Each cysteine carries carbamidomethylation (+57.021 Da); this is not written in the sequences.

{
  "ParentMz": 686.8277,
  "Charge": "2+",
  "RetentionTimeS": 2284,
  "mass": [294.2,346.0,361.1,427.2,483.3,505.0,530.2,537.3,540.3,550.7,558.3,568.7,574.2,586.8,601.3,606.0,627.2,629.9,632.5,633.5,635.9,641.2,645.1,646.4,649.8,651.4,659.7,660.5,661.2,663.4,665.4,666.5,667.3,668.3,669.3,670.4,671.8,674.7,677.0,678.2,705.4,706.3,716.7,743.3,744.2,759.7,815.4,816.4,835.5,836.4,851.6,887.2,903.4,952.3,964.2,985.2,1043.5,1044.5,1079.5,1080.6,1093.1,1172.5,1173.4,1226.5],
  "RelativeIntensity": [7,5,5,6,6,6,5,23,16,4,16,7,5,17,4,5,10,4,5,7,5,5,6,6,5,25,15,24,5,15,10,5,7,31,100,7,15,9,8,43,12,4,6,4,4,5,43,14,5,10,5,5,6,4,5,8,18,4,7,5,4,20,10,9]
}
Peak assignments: 294.2 -> y2 +FK, 537.3 -> y4 +DQ, 668.3 -> y5 +M, 815.4 -> y6 +F, 1043.5 -> y8 +DL, 1172.5 -> y9 +E, 586.8 -> y9²⁺, 558.3 -> b5, 705.4 -> b6 +F, 836.4 -> b7 +M, 1079.5 -> b9 +DQ, 1226.5 -> b10 +F, 651.4 -> y5-NH3, 427.2 -> b4-H2O, 540.3 -> b5-H2O, 678.2 -> precursor-H2O²⁺, 706.3 -> b6 13C, 816.4 -> y6 13C, 1044.5 -> y8 13C, 1080.6 -> b9 13C, 1173.4 -> y9 13C
Sequence: SIEDLFMDQFK
ID confidence: confident
Modifications: none | Backbone bonds with an ion: 7 of 10 | Precursor neutral mass: 1371.641 Da | Residues whose order the peaks leave open: S1-I2, D4-L5, D8-Q9

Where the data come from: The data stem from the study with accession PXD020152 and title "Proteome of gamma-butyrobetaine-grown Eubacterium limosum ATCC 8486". This sample is of Eubacterium limosum origin. Conditions of this sample: strain: ATCC 8486; genome: CP019962.1; material: cells; treatment: gamma-butyrobetaine as growth substrate; dose: 50 mM; medium: defined anaerobic low salt medium. The protease used was trypsin. What were the spectra measured on? Orbitrap Fusion. MS2 resolution: low (0.5 m/z tolerance).